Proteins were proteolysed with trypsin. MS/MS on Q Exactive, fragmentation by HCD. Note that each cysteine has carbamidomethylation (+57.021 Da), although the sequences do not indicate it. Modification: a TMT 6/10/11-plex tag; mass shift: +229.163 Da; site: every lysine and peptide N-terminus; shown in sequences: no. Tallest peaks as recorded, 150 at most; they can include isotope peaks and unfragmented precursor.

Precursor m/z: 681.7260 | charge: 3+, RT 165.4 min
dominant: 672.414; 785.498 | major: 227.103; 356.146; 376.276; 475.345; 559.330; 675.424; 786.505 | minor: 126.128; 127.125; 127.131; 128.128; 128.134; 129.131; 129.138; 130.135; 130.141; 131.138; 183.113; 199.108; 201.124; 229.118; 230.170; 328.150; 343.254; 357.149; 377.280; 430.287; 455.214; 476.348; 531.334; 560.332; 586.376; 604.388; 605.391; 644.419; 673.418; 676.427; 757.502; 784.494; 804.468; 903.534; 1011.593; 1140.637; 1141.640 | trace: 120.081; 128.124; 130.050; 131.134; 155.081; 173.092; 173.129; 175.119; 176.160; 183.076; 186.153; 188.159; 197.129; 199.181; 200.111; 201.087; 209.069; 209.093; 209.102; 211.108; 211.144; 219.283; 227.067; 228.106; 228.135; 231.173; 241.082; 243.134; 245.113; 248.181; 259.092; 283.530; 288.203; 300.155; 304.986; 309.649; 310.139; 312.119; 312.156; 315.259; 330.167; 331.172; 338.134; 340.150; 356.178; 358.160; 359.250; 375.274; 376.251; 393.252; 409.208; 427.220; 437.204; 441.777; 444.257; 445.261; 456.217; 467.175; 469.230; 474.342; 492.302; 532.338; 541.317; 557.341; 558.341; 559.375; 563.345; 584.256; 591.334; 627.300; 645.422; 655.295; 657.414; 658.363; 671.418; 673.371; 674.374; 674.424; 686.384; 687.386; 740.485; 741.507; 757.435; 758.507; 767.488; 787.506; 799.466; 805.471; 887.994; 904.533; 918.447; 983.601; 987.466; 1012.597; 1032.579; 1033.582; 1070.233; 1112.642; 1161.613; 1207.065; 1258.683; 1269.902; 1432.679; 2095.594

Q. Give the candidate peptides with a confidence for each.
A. LSELLPEEVEAEVK (99%)

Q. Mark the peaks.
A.
376.276 y1
475.345 y2
604.388 y3
675.424 y4
804.468 y5
903.534 y6
1032.579 y7
1161.613 y8
1258.683 y9
686.384 y10++
343.254 b1
430.287 b2
559.330 b3
672.414 b4
785.498 b5
1011.593 b7
1140.637 b8
359.250 y1-NH3
586.376 y3-H2O
657.414 y4-H2O
541.317 b3-H2O
767.488 b5-H2O
315.259 a1
531.334 a3
644.419 a4
757.502 a5
983.601 a7
1112.642 a8
173.092 int. EA-CO
183.076 int. EA-H2O
199.108 int. PE-CO
201.087 int. EA
201.124 int. EV-CO
209.093 int. PE-H2O
211.108 int. EV-H2O
211.144 int. LP
227.103 int. PE
229.118 int. EV
241.082 int. EE-H2O
243.134 int. EL
259.092 int. EE
300.155 int. VEA
312.156 int. SEL-H2O
330.167 int. SEL
338.134 int. PEE-H2O
340.150 int. EEV-H2O
356.146 int. PEE
358.160 int. EEV
455.214 int. PEEV
469.230 int. LPEE
584.256 int. PEEVE
655.295 int. PEEVEA
230.170 intact tag
126.128 reporter
127.125 reporter
127.131 reporter
128.124 reporter
128.128 reporter
128.134 reporter
129.131 reporter
129.138 reporter
130.135 reporter
130.141 reporter
131.134 reporter
131.138 reporter
200.111 int. PE-CO isotope
228.106 int. PE isotope
231.173 intact tag isotope
357.149 int. PEE isotope
377.280 y1 isotope
456.217 int. PEEV isotope
476.348 y2 isotope
532.338 a3 isotope
560.332 b3 isotope
605.391 y3 isotope
645.422 a4 isotope
673.418 b4 isotope
674.424 b4 2nd isotope
676.427 y4 isotope
758.507 a5 isotope
786.505 b5 isotope
787.506 b5 2nd isotope
805.471 y5 isotope
904.533 y6 isotope
1012.597 b7 isotope
1033.582 y7 isotope
1141.640 b8 isotope

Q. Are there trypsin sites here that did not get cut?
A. Count: 0.

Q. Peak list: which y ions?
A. y1, y2, y3, y4, y5, y6, y7, y8, y9 and y10.

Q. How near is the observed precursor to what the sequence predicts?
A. Calculation gives m/z 681.7257, hence an error of +0.4 ppm.